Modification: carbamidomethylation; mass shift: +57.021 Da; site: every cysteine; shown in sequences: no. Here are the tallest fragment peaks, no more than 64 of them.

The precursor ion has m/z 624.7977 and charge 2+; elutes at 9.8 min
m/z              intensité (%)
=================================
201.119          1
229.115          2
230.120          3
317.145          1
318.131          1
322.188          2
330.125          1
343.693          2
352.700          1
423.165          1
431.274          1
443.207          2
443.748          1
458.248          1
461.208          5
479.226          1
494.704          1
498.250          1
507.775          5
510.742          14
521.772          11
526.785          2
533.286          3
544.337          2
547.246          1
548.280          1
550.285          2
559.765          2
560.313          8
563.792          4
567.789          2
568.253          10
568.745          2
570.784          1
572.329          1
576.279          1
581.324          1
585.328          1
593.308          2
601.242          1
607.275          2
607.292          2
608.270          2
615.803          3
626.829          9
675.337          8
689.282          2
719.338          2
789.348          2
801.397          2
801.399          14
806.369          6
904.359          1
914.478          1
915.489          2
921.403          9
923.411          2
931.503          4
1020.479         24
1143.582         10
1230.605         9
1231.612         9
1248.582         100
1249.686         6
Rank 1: LDVDMDEQRK
Match probability: 99%
Not ruled out: nothing close
Modifications: none | Formula: C50H85N15O20S | Protein's organism: Saccharomyces cerevisiae | Order taken from the database: Q8-K10
What each peak is: 431.27 -> y3 | 560.31 -> y4 | 675.34 -> y5 | 806.37 -> y6 | 921.40 -> y7 | 461.21 -> y7++ | 1020.48 -> y8 | 510.74 -> y8++ | 568.25 -> y9++ | 229.12 -> b2 | 443.21 -> b4 | 689.28 -> b6 | 789.35 -> y6-NH3 | 615.80 -> parent-H2O++ | 1248.58 -> parent

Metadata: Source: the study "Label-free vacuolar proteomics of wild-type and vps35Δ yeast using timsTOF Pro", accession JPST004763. The biological material was derived from Saccharomyces cerevisiae. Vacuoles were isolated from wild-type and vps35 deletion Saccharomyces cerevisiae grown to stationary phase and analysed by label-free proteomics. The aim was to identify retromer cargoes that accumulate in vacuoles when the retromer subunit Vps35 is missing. Conditions of this sample: strain: BY4741; material: isolated vacuoles; genotype: vps35 deletion; time: stationary phase. The enzyme used for digestion was trypsin. Instrument for these spectra: timsTOF Pro.